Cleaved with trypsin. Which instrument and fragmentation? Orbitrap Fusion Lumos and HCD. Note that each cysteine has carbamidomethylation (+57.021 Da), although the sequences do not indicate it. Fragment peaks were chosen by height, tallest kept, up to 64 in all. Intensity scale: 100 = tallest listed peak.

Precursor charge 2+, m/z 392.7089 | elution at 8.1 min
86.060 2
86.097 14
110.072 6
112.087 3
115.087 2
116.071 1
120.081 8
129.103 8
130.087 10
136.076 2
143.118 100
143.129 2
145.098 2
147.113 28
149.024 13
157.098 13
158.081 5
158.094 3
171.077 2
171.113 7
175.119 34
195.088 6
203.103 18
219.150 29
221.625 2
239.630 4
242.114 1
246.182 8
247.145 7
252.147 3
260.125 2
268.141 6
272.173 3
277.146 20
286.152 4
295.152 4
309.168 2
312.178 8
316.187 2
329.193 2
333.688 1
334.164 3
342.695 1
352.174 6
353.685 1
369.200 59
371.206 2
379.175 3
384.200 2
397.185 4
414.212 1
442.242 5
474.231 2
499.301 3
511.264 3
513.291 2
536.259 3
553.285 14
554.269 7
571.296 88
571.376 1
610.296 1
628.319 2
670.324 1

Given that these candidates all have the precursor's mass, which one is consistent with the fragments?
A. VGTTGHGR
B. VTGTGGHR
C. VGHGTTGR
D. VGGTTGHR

D, peptide VGGTTGHR. A count of matched b and y ions gives 5 for A, 4 for B, 4 for C and 8 for D.

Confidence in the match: very likely
Matched peaks:
- imm H, 110.072
- imm R-17, 112.087
- a2, 129.103
- b2, 157.098
- y1-17, 158.094
- y1, 175.119
- internal-GH, 195.088
- internal-TT, 203.103
- internal-GTT-18, 242.114
- internal-GTT, 260.125
- y5-18(2+), 277.146
- y5(2+), 286.152
- y2-17, 295.152
- y2, 312.178
- y7-18(2+), 334.164
- y3-17, 352.174
- y3, 369.200
- internal-TTGH, 397.185
- y5-18, 553.285
- y5-17, 554.269
- y5, 571.296
- b7, 610.296
- y6, 628.319